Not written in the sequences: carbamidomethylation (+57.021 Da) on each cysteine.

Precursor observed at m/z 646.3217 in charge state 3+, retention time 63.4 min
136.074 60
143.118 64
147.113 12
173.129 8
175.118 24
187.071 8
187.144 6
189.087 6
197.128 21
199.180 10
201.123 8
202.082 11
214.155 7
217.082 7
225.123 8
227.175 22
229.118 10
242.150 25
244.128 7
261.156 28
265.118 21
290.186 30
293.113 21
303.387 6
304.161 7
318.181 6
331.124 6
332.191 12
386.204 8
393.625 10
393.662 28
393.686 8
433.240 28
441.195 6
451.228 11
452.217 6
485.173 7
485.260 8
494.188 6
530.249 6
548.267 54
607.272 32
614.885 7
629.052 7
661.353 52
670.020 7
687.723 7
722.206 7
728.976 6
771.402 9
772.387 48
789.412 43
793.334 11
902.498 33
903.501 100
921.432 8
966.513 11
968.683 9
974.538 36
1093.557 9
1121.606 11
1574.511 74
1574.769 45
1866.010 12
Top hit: YESNIADLEIQLDTANK [0.99]
Monoisotopic mass: 1935.9426 Da; Precursor mass error: +0.4 ppm; Bonds covered: 12 of 16; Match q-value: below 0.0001; Precursor neutral mass: 1935.943 Da; Order taken from the database: Y1-E2, S3-N4, A6-D7, L8-E9
Matched peaks: immonium Y (136.074), y5 (548.267), y6 (661.353), y7-NH3 (772.387), y7 (789.412), y8 (902.498), b5 (607.272), y4 (433.240), y2 (261.156), a2 (265.118), b2 (293.113), y1 (147.113), y3 (332.191), b7 (793.334), y7-H2O (771.402), y7-H2O(2+) (386.204), y2-NH3 (244.128), b4 (494.188), int(ESN) (331.124)

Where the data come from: The sample is from Schistosoma mansoni. Recorded for this sample: material: esophageal fragment of adult worm; time: adult, 45 days after mouse infection. Peptides were generated by digestion with trypsin. Acquisition was done on Q Exactive HF.